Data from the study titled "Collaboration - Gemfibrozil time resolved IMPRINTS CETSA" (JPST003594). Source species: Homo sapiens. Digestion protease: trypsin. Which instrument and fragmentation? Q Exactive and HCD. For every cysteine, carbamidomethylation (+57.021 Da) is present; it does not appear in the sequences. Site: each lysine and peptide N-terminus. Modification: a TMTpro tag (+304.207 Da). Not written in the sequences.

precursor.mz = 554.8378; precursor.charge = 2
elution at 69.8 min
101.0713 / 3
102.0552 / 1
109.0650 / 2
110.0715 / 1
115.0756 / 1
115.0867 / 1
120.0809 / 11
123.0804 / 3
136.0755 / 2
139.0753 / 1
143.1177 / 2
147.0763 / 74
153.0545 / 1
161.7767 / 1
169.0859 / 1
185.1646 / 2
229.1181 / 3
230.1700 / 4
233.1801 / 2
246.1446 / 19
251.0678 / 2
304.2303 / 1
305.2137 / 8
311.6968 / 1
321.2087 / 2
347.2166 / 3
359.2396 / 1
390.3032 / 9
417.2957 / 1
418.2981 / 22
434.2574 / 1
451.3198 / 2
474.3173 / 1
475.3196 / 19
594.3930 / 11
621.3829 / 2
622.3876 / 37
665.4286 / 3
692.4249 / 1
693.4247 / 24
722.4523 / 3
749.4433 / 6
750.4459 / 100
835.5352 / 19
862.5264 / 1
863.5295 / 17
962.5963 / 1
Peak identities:
* 101.0713 = imm. Q
* 120.0809 = imm. F
* 147.0763 = y1+
* 229.1181 = y2-NH3+
* 246.1446 = y2+
* 305.2137 = tag ion
* 390.3032 = a1+
* 418.2981 = b1+
* 475.3196 = b2+
* 594.3930 = a3+
* 622.3876 = b3+
* 665.4286 = a4+
* 693.4247 = b4+
* 722.4523 = a5+
* 750.4459 = b5+
* 835.5352 = a6+
* 863.5295 = b6+
* 962.5963 = b7+
Sequence: LGFAGLVQ (near certain)
Mods: only the fixed ones; Share of listed intensity explained: 88%; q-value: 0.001; Precursor neutral mass: 1107.661 Da; Cleavage: one end was not made by the enzyme